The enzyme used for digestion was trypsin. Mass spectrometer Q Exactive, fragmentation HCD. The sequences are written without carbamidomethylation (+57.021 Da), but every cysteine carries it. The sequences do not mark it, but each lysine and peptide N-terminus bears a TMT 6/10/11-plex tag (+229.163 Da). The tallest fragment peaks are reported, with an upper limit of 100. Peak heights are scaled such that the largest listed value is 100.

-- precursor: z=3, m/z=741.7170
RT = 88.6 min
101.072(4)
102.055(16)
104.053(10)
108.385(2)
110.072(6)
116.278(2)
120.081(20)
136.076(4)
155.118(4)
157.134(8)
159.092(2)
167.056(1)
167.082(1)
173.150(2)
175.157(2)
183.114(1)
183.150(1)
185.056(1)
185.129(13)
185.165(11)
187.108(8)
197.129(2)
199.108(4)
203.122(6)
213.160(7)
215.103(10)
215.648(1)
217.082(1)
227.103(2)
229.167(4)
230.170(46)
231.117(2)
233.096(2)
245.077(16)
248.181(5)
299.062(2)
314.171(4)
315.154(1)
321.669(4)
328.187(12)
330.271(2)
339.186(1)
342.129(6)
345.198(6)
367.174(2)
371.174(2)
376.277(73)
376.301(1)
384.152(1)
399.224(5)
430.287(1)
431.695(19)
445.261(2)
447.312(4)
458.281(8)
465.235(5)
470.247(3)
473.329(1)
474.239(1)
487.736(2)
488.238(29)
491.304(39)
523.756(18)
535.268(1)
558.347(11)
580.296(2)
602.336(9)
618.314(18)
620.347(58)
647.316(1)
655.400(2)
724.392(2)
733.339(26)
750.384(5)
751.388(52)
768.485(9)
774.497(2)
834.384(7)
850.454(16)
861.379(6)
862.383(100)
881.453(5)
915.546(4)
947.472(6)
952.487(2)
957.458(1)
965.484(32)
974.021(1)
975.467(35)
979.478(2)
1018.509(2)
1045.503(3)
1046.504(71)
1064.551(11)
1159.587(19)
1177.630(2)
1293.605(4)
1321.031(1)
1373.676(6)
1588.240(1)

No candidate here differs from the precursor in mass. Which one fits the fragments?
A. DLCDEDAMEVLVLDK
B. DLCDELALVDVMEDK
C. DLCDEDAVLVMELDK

B: DLCDELALVDVMEDK. b and y ions that find a matching peak: 7 for A, 17 for B and 7 for C.

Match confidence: 0.99
Assignments:
102.055  immonium E
104.053  immonium M
157.134  internal LA-CO
185.129  internal LA
185.165  internal LV-CO
187.108  internal VD-CO
203.122  internal VM-CO
213.160  internal LV
215.103  internal VD
217.082  internal DE-CO
230.170  intact tag
231.117  internal VM
245.077  internal DE
314.171  internal ELA
328.187  internal LVD
345.198  b1
376.277  y1
399.224  internal ALVD
430.287  a2
458.281  b2
474.239  y6-H2O++
491.304  y2
602.336  y3-H2O
618.314  b3
620.347  y3
733.339  b4
751.388  y4
834.384  a5
850.454  y5
862.383  b5
947.472  y6-H2O
957.458  b6-H2O
965.484  y6
975.467  b6
1018.509  a7
1046.504  b7
1064.551  y7
1159.587  b8
1177.630  y8
1373.676  b10